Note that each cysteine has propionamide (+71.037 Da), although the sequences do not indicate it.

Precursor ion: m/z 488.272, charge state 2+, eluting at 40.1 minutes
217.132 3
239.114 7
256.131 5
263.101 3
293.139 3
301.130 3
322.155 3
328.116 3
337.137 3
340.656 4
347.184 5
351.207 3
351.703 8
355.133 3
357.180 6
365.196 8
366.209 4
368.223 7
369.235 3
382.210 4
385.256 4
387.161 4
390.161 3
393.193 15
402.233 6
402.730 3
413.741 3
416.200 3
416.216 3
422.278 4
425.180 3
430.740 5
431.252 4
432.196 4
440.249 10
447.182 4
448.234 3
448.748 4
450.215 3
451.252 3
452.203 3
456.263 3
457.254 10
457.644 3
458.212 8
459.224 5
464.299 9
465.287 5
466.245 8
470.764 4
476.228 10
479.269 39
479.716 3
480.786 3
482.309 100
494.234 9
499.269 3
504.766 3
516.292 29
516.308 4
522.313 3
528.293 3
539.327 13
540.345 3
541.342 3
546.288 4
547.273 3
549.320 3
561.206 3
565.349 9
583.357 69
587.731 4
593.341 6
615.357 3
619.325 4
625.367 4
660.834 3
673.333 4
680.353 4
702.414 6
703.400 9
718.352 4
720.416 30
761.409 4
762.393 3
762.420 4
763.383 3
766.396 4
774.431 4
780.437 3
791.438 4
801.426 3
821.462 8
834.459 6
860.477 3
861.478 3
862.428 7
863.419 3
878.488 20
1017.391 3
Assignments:
385.256  y3
482.309  y4
583.357  y5
720.416  y6
821.462  y7
878.488  y8
256.131  b3
393.193  b4
494.234  b5
801.426  b8
368.223  y3-NH3
464.299  y4-H2O
465.287  y4-NH3
565.349  y5-H2O
702.414  y6-H2O
703.400  y6-NH3
351.703  y6-H2O^2
402.233  y7-H2O^2
860.477  y8-H2O
430.740  y8-H2O^2
476.228  b5-H2O
365.196  a4
466.245  a5
479.269  precursor-H2O^2
239.114  int(TH)
861.478  y8-H2O 13C
Peptide matches:
#1 PGTHTPPIR: high
Chemical formula: C43H70N14O12
Calculated mass: 974.5298 Da
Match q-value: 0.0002
Source protein: Phosphatase and actin regulator 1 (PHACTR1, Q9C0D0)
Protein's organism: Homo sapiens
Measured neutral mass: 974.529 Da

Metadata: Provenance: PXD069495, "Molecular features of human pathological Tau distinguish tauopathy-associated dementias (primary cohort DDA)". The origin of the sample is Homo sapiens. Experimental condition: material: cerebral cortex; clinical group: chronic traumatic encephalopathy; extract: sarkosyl-insoluble fraction. Digestion protease: trypsin. Source instrument: timsTOF Pro.